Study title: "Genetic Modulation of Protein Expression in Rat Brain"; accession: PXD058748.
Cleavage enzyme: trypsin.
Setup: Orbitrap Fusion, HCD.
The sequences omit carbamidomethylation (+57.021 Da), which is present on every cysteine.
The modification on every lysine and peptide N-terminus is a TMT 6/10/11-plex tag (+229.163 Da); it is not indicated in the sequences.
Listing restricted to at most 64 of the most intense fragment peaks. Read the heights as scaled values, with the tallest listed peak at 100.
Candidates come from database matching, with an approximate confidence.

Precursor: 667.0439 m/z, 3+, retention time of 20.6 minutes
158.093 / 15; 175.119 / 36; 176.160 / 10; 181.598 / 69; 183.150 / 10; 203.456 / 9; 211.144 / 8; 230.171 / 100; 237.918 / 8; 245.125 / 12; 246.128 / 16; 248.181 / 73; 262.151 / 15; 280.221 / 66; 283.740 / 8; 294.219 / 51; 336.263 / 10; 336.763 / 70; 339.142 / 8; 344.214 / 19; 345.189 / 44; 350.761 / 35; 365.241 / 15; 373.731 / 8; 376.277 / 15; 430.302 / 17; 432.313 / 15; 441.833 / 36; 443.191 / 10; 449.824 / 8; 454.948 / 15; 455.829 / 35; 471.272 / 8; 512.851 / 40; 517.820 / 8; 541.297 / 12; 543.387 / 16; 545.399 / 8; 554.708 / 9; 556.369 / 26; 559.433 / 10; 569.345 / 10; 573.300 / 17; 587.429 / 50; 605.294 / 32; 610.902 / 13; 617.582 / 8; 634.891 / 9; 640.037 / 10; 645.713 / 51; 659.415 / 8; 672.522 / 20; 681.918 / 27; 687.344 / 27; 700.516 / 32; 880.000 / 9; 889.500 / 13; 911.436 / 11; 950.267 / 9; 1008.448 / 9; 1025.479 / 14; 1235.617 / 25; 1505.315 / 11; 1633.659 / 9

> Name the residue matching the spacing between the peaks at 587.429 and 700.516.
Observed difference: 113.087. Matching residue: leucine or isoleucine (L/I). Residue mass: 113.084.

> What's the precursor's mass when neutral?
1998.110 Da, found by subtracting 1.00728 from the m/z and multiplying the difference by 3.

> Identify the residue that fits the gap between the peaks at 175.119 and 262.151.
With a residue mass of 87.032, serine (S) matches the gap of 87.032.

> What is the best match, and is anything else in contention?
KIPLNSHNLDM[Oxidation]SR, 99%

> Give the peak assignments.
tag ion 230.171
parent-CH4SO+++ 645.713
b1++ 294.219
b1 587.429
y3-CH4SO 345.189
b5++ 512.851
y1 175.119
b4++ 455.829
b2++ 350.761
b2 700.516
b8++ 681.918
y6-CH4SO 687.344
b6++ 556.369
y11-CH4SO 1235.617
a2 672.522
y5-CH4SO 573.300
y1-NH3 158.093
y2 262.151
y9-CH4SO 1025.479
y2-NH3 245.125
y8-CH4SO 911.436
a1 559.433
int NSH 339.142